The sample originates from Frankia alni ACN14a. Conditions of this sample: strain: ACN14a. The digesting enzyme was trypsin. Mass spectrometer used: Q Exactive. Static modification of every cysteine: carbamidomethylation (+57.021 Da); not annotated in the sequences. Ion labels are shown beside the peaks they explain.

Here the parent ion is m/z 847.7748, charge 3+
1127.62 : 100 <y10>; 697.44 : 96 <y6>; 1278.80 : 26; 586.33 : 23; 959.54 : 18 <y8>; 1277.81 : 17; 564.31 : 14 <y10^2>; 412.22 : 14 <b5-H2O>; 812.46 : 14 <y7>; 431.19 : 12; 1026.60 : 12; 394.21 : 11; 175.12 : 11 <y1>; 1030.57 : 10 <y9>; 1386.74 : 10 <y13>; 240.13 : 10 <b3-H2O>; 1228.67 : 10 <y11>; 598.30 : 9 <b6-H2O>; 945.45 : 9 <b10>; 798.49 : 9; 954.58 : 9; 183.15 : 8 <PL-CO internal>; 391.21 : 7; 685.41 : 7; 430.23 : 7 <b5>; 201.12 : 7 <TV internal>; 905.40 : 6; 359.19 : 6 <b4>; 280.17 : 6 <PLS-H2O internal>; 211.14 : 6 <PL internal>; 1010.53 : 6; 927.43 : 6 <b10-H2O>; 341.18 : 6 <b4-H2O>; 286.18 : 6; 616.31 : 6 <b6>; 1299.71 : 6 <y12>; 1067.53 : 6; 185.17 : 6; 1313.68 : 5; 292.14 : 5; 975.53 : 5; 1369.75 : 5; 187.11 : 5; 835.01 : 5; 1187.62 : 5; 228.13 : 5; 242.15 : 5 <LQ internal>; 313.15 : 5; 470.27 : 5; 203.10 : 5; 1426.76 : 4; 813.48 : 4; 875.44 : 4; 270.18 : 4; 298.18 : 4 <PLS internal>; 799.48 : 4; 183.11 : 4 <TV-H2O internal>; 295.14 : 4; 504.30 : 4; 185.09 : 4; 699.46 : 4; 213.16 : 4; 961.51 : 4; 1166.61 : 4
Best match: GTVTAWGTGNPLSATPAFDPLLQAR
Posterior probability: 0.99
Monoisotopic mass: 2540.3023 Da
Explained intensity: 60%
Bonds covered: 13 of 24
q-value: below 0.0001
From protein: Formyl-CoA transferase (FRAAL3522, Q0RJZ5)
Location: 511-535